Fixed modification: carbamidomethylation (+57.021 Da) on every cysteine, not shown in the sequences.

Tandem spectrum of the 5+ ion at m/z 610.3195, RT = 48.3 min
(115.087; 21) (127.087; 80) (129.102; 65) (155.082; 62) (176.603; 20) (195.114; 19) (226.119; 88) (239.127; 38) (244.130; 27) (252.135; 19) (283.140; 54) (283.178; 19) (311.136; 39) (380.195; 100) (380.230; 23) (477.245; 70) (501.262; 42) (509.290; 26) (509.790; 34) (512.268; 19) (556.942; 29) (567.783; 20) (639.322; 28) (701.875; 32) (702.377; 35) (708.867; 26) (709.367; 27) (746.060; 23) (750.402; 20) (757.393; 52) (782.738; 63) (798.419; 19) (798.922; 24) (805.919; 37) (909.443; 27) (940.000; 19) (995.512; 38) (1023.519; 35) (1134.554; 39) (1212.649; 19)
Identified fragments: y9 909.443; y11 1134.554; y11++ 567.783; y14++ 708.867; y15++ 757.393; y16++ 805.919; y20++ 995.512; y24+++ 782.738; b2 226.119; b3 283.140; b4 380.195; b5 477.245; y1-H2O 129.102; y2-NH3 244.130; int(GP-CO) 127.087; int(GP) 155.082; int(PP) 195.114; int(GPP) 252.135; int(PGK) 283.178; int(PPGK) 380.230; y14++ isotope 709.367
Possible sequences:
  PQGPPPQGGNKPQGPPPPGKPQGPPPQGDNK [strong]
PTMs: none
Chemical formula: C134H207N41O41
Monoisotopic mass: 3046.5373 Da
Precursor error: +7.8 ppm
Source protein: Basic salivary proline-rich protein 2 (PRB2, P02812)
Species: Homo sapiens
Neutral mass: 3046.561 Da
Order not shown by the fragments: P1-Q2, P6-Q7, G8-K11, P12-P15, P18-K20, P21-Q22, G23-K31

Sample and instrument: The biological material was derived from Homo sapiens. The digesting enzyme was trypsin. Fragmented by HCD.